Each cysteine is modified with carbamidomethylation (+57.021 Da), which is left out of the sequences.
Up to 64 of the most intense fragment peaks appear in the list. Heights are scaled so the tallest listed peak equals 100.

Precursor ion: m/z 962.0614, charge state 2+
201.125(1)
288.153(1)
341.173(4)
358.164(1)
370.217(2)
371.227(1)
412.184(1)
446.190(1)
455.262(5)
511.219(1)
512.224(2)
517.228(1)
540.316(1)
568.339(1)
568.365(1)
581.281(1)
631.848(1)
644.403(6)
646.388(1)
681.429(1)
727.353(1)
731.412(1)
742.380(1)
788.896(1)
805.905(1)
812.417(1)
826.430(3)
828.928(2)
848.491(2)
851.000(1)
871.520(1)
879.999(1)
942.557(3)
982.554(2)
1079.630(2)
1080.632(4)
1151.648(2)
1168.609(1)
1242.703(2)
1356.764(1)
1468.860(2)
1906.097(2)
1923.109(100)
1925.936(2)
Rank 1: NINLIIYHAVQPVSTIK (confidence 99%)
PTMs: none | Error: +4.8 ppm | Intensity explained: 74% | Backbone bonds with an ion: 9 of 16 | Organism: Flavobacterium johnsoniae | Measured neutral mass: 1922.108 Da | Order not fixed by the main ion series: N1-I2, N3-L4, P12-K17
Peak identities:
m/z 455.262: b4
m/z 540.316: y10++
m/z 568.339: b5
m/z 631.848: b11-NH3++
m/z 644.403: y6
m/z 681.429: b6
m/z 848.491: y15++
m/z 871.520: y8
m/z 879.999: b16-H2O++
m/z 942.557: y9
m/z 1079.630: y10
m/z 1151.648: b10
m/z 1242.703: y11
m/z 1468.860: y13
m/z 1923.109: parent

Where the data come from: Origin (species): Flavobacterium johnsoniae. The sample: medium: CYE medium. Enzyme: trypsin. MS used: timsTOF Pro.